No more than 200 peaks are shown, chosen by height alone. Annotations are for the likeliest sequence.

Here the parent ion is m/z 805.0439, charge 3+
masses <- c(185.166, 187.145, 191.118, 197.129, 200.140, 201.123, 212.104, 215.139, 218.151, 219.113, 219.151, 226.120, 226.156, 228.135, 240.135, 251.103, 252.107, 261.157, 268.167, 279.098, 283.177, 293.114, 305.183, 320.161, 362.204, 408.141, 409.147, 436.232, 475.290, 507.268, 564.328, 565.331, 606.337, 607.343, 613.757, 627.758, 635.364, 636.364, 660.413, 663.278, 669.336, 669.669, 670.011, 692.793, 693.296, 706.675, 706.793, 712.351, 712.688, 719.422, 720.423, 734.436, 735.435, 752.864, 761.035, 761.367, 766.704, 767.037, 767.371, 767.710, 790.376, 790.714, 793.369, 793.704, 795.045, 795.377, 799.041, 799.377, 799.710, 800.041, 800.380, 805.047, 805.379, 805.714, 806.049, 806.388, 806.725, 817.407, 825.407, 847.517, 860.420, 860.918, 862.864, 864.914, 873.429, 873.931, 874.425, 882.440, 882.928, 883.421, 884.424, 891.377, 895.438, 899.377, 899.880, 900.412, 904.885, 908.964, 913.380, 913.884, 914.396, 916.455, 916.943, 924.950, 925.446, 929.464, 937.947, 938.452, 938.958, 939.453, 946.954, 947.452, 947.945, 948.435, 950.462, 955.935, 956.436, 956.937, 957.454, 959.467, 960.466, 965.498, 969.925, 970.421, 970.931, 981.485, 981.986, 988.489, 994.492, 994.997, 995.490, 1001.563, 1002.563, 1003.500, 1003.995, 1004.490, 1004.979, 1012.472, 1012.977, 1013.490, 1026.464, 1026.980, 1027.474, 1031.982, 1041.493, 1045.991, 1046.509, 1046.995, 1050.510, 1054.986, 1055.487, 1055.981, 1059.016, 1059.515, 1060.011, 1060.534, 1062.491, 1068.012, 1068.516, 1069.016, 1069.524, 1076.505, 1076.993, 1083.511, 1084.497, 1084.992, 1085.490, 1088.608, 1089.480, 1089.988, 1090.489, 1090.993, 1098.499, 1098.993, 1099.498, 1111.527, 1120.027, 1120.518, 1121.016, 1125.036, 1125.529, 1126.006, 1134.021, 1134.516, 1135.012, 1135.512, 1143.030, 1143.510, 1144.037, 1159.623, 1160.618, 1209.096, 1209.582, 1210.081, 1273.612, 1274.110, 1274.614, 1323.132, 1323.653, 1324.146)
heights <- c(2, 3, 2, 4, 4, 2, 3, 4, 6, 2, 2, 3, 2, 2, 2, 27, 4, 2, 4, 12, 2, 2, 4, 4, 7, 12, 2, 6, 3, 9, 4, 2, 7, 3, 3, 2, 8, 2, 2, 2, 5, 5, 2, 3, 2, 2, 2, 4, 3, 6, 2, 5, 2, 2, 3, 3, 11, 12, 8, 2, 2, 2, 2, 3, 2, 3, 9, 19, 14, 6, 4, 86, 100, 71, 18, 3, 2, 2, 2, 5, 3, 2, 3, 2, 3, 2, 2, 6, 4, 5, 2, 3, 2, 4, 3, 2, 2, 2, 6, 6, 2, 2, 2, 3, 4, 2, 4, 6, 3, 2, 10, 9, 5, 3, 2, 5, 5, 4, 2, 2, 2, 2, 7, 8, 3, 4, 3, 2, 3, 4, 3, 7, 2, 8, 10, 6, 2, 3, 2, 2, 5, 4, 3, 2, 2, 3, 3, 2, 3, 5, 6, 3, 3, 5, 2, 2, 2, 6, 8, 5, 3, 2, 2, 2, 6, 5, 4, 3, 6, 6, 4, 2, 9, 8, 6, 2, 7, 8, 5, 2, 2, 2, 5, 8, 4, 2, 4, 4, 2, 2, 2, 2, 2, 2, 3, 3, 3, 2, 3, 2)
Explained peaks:
  200.140 y2-H2O
  201.123 y2-NH3
  218.151 y2
  251.103 a2
  252.107 a2 isotope
  279.098 b2
  305.183 y3
  362.204 y4
  408.141 b3
  409.147 b3 isotope
  475.290 y5
  669.336 y19(3+)
  669.669 y19(3+) isotope
  712.351 y20(3+)
  712.688 y20(3+) isotope
  766.704 y21(3+)
  767.037 y21(3+) isotope
  767.371 y21(3+) 2nd isotope
  767.710 y21(3+) 3rd isotope
  799.041 precursor-H2O(3+)
  799.377 precursor-NH3(3+)
  799.710 precursor-NH3(3+) isotope
  800.041 precursor-NH3(3+) 2nd isotope
  800.380 precursor-NH3(3+) 3rd isotope
  805.047 precursor(3+)
  805.379 precursor(3+) isotope
  805.714 precursor(3+) 2nd isotope
  806.049 precursor(3+) 3rd isotope
  937.947 y18-H2O(2+)
  938.452 y18-NH3(2+)
  938.958 y18-NH3(2+) isotope
  939.453 y18-NH3(2+) 2nd isotope
  946.954 y18(2+)
  947.452 y18(2+) isotope
  947.945 y18(2+) 2nd isotope
  994.492 y19-H2O(2+)
  994.997 y19-H2O(2+) isotope
  995.490 y19-H2O(2+) 2nd isotope
  1001.563 y10
  1002.563 y10 isotope
  1003.500 y19(2+)
  1003.995 y19(2+) isotope
  1004.490 y19(2+) 2nd isotope
  1059.016 y20-H2O(2+)
  1059.515 y20-NH3(2+)
  1060.011 y20-NH3(2+) isotope
  1068.012 y20(2+)
  1068.516 y20(2+) isotope
  1069.016 y20(2+) 2nd isotope
  1069.524 y20(2+) 3rd isotope
  1088.608 y11
  1159.623 y12
  1160.618 y12 isotope
Hits:
- DYEIENQNPLASPTNTLLGSAK + a calcium ion in place of two protons (+37.947 Da) (site open): 40%
Neutral mass: 2412.110 Da

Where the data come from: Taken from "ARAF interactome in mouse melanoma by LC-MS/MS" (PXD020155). Source organism: Mus musculus. Sample details: strain: NRAS-mutated mouse melanoma cells; material: cultured melanoma cells; medium: HAM F-12 with 10% fetal bovine serum; extract: anti-ARAF immunoprecipitation, on-bead tryptic digest. Proteins were cut into peptides with trypsin. The spectra come from Q Exactive HF-X, and fragmentation was by HCD.